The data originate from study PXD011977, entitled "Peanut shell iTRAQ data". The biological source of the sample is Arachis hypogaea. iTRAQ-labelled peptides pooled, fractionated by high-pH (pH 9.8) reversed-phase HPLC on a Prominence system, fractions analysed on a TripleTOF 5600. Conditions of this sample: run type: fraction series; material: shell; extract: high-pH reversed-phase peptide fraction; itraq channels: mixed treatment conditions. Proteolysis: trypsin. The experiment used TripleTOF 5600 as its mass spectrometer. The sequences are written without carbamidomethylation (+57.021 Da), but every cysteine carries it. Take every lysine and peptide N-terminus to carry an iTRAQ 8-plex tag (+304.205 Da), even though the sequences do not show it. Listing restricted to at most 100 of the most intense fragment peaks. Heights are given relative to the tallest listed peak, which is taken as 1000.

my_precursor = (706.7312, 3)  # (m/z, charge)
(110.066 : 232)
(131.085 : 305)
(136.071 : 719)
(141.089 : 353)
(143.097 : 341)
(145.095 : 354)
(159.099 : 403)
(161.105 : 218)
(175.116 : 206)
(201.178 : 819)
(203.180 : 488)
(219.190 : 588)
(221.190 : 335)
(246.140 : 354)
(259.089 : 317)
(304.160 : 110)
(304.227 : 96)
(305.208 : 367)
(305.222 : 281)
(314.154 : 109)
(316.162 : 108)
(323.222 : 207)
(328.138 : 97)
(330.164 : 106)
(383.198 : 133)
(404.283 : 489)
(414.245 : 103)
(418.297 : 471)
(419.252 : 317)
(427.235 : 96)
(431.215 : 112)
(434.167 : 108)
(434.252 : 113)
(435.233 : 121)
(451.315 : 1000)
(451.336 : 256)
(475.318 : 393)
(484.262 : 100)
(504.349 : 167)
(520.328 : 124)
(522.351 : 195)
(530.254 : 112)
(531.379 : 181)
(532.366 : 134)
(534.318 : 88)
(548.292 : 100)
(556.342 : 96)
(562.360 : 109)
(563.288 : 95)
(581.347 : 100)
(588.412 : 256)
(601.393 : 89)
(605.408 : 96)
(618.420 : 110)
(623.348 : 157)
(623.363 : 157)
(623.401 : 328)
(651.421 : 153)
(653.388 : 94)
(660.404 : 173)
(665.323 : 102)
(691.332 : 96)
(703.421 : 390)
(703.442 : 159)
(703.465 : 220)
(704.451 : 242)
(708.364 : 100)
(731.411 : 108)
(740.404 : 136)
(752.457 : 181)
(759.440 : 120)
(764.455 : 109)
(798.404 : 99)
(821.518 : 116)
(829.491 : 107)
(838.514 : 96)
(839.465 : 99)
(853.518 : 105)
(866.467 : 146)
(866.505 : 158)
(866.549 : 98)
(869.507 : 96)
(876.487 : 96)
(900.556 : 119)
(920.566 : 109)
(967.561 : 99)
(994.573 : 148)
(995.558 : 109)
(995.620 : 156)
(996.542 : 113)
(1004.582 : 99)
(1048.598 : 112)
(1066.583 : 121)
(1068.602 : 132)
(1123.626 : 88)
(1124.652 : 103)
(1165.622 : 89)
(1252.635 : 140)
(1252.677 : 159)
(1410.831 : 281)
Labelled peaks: y1 at 451.315, y6(2+) at 484.262, y7 at 1123.626, y8 at 1252.677, y9(2+) at 708.364, b1 at 434.252, b3 at 703.442, b4 at 866.505, b5 at 995.558, a2 at 562.360, a4 at 838.514
Proposed sequence: ERIYERACVGEK
How sure: 0.90
Modified residues: only the fixed ones | Monoisotopic mass: 2117.1513 Da | Explained intensity: 11% | Cleavages seen: 6 of 11 | Protein: Uncharacterized protein (Ahy_B03g062430, A0A444ZU25) | Position in protein: 2-13 | Species: Arachis hypogaea | Precursor neutral mass: 2117.172 Da | Residues whose order the peaks leave open: R2-I3, A7-E11